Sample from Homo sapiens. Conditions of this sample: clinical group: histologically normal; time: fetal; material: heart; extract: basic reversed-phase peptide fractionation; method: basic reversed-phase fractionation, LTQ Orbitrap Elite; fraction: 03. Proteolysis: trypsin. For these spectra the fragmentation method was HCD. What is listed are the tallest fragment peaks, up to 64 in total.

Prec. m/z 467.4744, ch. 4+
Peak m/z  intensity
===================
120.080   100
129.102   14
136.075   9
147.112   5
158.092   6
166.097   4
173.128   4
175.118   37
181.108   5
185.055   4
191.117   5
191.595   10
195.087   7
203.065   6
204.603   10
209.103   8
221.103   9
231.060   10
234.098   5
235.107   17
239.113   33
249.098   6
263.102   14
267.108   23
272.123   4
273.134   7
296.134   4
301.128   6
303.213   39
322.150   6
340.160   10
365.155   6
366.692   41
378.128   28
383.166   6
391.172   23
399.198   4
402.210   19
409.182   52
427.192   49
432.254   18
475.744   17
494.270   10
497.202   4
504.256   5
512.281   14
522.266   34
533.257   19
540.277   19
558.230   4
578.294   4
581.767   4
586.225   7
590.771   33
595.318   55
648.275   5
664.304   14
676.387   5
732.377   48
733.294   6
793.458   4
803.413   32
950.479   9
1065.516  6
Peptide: HTTSIFDDFAHYEKR
Est. probability: 0.99
Other candidates: n/a
Modified residues: none
Precursor error: -0.6 ppm
Residues whose order the peaks leave open: H1-T2
Ion assignments:
120.080	immonium F
136.075	immonium Y
158.092	y1-NH3
175.118	y1
181.108	int. AH-CO
203.065	int. DD-CO
209.103	int. AH
221.103	b2-H2O
231.060	int. DD
235.107	int. FD-CO
239.113	b2
263.102	int. FD
273.134	int. HY-CO
301.128	int. HY
303.213	y2
322.150	b3-H2O
340.160	b3
366.692	y5^2+
378.128	int. FDD
399.198	a4
402.210	y6^2+
409.182	b4-H2O
427.192	b4
432.254	y3
475.744	y7^2+
512.281	a5
522.266	b5-H2O
533.257	y8^2+
540.277	b5
578.294	y4-NH3
581.767	y9-H2O^2+
590.771	y9^2+
595.318	y4
664.304	y10^2+
732.377	y5
803.413	y6
950.479	y7
1065.516	y8